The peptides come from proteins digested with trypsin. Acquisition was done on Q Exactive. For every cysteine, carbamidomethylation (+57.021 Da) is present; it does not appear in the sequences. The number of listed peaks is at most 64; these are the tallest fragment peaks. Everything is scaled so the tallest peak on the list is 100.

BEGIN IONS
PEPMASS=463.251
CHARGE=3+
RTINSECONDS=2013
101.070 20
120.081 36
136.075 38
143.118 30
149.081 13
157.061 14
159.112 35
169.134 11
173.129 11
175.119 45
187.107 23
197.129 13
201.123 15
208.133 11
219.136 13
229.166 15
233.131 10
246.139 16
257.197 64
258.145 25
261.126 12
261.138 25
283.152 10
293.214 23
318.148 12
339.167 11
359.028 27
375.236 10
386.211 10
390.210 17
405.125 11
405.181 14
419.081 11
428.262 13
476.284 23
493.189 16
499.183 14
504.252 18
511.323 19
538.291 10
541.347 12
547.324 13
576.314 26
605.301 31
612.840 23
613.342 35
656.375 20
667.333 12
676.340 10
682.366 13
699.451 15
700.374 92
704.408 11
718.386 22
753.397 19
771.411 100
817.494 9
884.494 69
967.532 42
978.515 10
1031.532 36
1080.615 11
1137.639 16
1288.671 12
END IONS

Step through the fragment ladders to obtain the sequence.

The neutral mass of the precursor (m/z 463.251, 3+) is 1386.731 Da.

y fragments, read from the C-terminus, starting with one water and one proton (19.018):
y1 175.119: +156.101 = R
y3 375.236: +200.117 = a gap, perhaps L/I + S, or T + V
y4 476.284: +101.048 = T
y5 613.342: +137.058 = H
y6 700.374: +87.032 = S
y7 771.411: +71.037 = A
y8 884.494: +113.083 = L/I
y9 1031.532: +147.038 = M(+15.99)
y? 1288.671: +257.139 = a gap, perhaps E + K, or R + T
From: last y ion; to: whole peptide (MH+); difference: 99.07 = V

The b ions, taken from the N-terminus, build up from a proton (1.007):
b2 187.107: +186.100 = a gap, perhaps S + V
b? 504.252: +317.145 = a gap (residues unknown)

Across the two ladders, b 187.107 to the complement of y 1288.671: 87.03 = S
Across the two ladders, b 187.107 to the complement of y 1031.532: 170.11 = a gap, perhaps A + V, or G + L/I

Reading, N- to C-terminus: VS<gap 170.11>M[Oxidation]LASHT<gap 200.117>R (unresolved stretches are given as masses). Each L may be isoleucine.

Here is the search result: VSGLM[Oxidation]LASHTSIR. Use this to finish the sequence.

170.11: GL, 170.106 by calculation
200.117: SI, 200.116 by calculation
Peptide mass: 1386.729 Da (calculated).

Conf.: 99%
Ion assignments:
- 159.112: a2
- 175.119: y1
- 187.107: b2
- 258.145: internal SGL
- 318.148: internal GLM[Oxidation]
- 375.236: y3
- 386.211: y7++
- 405.181: internal SGLM[Oxidation]
- 476.284: y4
- 504.252: b5
- 613.342: y5
- 682.366: y6-H2O
- 700.374: y6
- 753.397: y7-H2O
- 771.411: y7
- 884.494: y8
- 967.532: y9-CH4SO
- 1031.532: y9
- 1080.615: y10-CH4SO
- 1137.639: y11-CH4SO
- 1288.671: y12